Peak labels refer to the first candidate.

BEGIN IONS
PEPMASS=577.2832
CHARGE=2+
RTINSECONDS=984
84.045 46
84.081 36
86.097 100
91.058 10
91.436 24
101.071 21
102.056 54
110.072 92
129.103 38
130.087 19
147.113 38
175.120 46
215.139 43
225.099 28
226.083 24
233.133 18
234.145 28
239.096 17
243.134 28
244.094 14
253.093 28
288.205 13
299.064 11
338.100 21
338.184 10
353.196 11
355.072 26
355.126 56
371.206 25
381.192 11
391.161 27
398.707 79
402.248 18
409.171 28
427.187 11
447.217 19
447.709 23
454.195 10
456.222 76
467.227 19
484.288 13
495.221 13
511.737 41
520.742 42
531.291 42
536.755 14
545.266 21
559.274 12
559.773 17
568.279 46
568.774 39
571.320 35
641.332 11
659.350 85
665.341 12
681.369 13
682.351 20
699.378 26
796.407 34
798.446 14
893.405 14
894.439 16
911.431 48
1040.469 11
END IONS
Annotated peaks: [(175.120, "y1 +R"), (288.205, "y2 +L"), (402.248, "y3 +N"), (531.291, "y4 +E"), (659.350, "y5 +Q"), (796.407, "y6 +H"), (398.707, "y6^2"), (911.431, "y7 +N[Deamidated]"), (456.222, "y7^2"), (1040.469, "y8 +E"), (520.742, "y8^2"), (243.134, "b2 +LE"), (495.221, "b4 +N[Deamidated]H"), (641.332, "y5-18"), (447.217, "y7-18^2"), (447.709, "y7-17^2"), (511.737, "y8-18^2"), (215.139, "a2"), (467.227, "a4"), (568.279, "prec-18^2"), (568.774, "prec-17^2"), (225.099, "internal N[Deamidated]H-28"), (226.083, "internal EN-18"), (244.094, "internal EN"), (253.093, "internal N[Deamidated]H"), (84.045, "imm. E-18"), (86.097, "imm. L/I"), (101.071, "imm. Q"), (102.056, "imm. E"), (110.072, "imm. H")]
Best candidate: LEN[Deamidated]HQENLR - very strong
PTMs: deamidation on N3 | Chemical formula: C47H76N16O18 | Precursor error: -0.4 ppm | Backbone bonds with an ion: 8 of 8 | Protein match: Cell growth-regulating nucleolar protein (Lyar, Q08288) | Order not fixed by the main ion series: none

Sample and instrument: The sample comes from Mus musculus. The sample: strain: B16F10; material: cells; genotype: stable expression of TurboID-MFN2; extract: streptavidin pull-down of biotinylated proteins. The proteins underwent trypsin digestion. Spectra from Q Exactive, fragmentation method HCD.